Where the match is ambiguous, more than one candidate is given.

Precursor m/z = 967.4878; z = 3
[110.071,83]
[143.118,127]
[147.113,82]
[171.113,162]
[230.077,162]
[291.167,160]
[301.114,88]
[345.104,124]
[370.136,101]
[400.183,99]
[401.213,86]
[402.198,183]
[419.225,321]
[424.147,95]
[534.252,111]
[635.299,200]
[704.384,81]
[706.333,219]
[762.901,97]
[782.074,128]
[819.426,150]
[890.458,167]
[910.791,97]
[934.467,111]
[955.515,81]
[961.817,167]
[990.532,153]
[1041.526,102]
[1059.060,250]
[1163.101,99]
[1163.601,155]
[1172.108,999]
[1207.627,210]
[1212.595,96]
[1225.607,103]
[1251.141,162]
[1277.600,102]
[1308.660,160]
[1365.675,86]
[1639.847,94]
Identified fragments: 147.113 is y1 +K | 291.167 is y3 +GS | 419.225 is y4 +Q | 534.252 is y5 +D | 635.299 is y6 +T | 706.333 is y7 +A | 819.426 is y8 +L | 890.458 is y9 +A | 1225.607 is y12 +STF | 1639.847 is y16 | 990.532 is y19^2 +ALR | 1059.060 is y20^2 +H | 1172.108 is y22^2 +PE | 1207.627 is y23^2 +A | 1251.141 is y24^2 +S | 1308.660 is y25^2 +D | 1365.675 is y26^2 +N | 910.791 is y26^3 | 934.467 is y27^3 +A | 171.113 is b2 +VA | 400.183 is b4 +ND | 1041.526 is b20^2 | 401.213 is y4-18 | 402.198 is y4-17 | 1163.101 is y22-18^2 | 1163.601 is y22-17^2 | 143.118 is a2 | 961.817 is precursor-17^3 | 230.077 is ND internal | 301.114 is AND internal | 704.384 is PEHALR internal | 110.071 is imm H
Interpretation: VANDSAPEHALRPGFLSTFALATDQGSK (prob. 0.99)
Theoretical neutral mass: 2899.4464 Da | Error: -1.7 ppm | Bonds covered: 18 of 27 | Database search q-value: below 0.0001 | Source protein: Ragulator complex protein LAMTOR3 (Lamtor3, O88653) | Residues: 35-62 | Protein's organism: Mus musculus | Measured neutral mass: 2899.442 Da

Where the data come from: Sample from Mus musculus. Recorded for this sample: strain: Min6; material: pancreatic beta cell line cells; treatment: anti-Flag pull-down; extract: Flag immunoprecipitation eluate. Enzymatic digestion was performed using trypsin. Recorded with HCD fragmentation (instrument: Orbitrap Fusion Lumos).